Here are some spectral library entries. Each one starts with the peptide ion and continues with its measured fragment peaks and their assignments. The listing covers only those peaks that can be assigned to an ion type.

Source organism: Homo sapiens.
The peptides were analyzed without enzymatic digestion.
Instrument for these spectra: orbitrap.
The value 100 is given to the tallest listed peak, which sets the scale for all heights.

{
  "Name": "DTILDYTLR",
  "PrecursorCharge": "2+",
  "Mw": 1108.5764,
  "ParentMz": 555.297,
  "MZ": [86.097,88.040,136.076,175.119,187.144,189.087,199.072,199.181,201.123,215.138,217.082,227.176,229.119,271.176,288.204,302.171,312.156,330.168,342.201,389.250,552.314,650.310,667.342,763.396,780.429,893.504],
  "i": [81.0,3.0,1.3,8.3,3.5,17.6,9.1,8.7,1.2,4.1,18.7,3.9,1.2,2.1,1.2,1.5,26.3,6.9,1.2,4.0,37.9,1.1,71.2,1.2,100.0,20.5],
  "label": ["immonium L/I","a1","immonium Y","y1","TI-CO internal","a2","b2-H2O","IL-CO internal","LD-CO internal","TI internal","b2","IL internal","LD internal","y2-NH3","y2","a3","b3-H2O","b3","ILD internal","y3","y4","y5-NH3","y5","y6-NH3","y6","y7"]
}
Match confidence: very high, 99%

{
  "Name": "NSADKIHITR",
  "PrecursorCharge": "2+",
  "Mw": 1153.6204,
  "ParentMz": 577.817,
  "MZ": [84.081,86.097,87.056,110.072,174.088,175.119,202.082,244.131,255.109,256.094,273.119,274.103,276.167,315.167,352.198,371.122,388.148,389.251,526.310,568.814,611.315,612.307,629.324,639.392,766.383,767.491,879.473,882.516,953.551,1022.579,1040.583],
  "i": [8.8,8.9,6.5,18.2,15.5,35.1,29.0,9.2,5.0,5.4,9.3,4.9,18.0,3.5,35.0,5.9,13.6,21.2,100.0,21.1,10.2,7.5,13.0,71.3,5.3,68.3,5.1,77.2,79.1,10.1,63.6],
  "label": ["immonium K-NH3","immonium L/I","a1","immonium H","a2","y1","b2","DK internal","b3-H2O","b3-NH3","b3","SAD internal","y2","b6^2","HIT internal","b4-NH3","b4","y3","y4","prec-H2O^2","b6-H2O","b6-NH3","b6","y5","b7","y6","b8","y7","y8","y9-H2O","y9"]
}
Match confidence: very high, 99%

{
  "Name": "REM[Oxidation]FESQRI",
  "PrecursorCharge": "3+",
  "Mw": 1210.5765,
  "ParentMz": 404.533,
  "MZ": [84.044,86.097,102.056,112.088,120.081,132.102,208.091,216.098,268.140,271.175,277.120,285.167,286.151,288.203,369.190,390.211,399.236,416.264,433.188,501.241,503.295,516.255,552.262,580.256,614.327,632.336,709.303,779.402],
  "i": [19.2,11.7,30.5,4.9,93.0,2.0,4.9,4.8,2.3,5.0,2.0,3.7,27.6,3.8,9.1,24.9,2.7,8.7,100.0,7.4,85.7,1.9,31.8,28.5,32.7,15.1,2.2,4.8],
  "label": ["immonium E-H2O","immonium L/I","immonium E","immonium R-NH3","immonium F","y1","b3-H2O^2","SQ internal","b2-H2O","y2-NH3","FE internal","QR internal","b2","y2","b3-CH4SO","y6^2","y3-NH3","y3","b3","ESQR internal","y4","b4-CH4SO","a4","b4","y5-H2O","y5","b5","y6"]
}
Match confidence: very high, 99%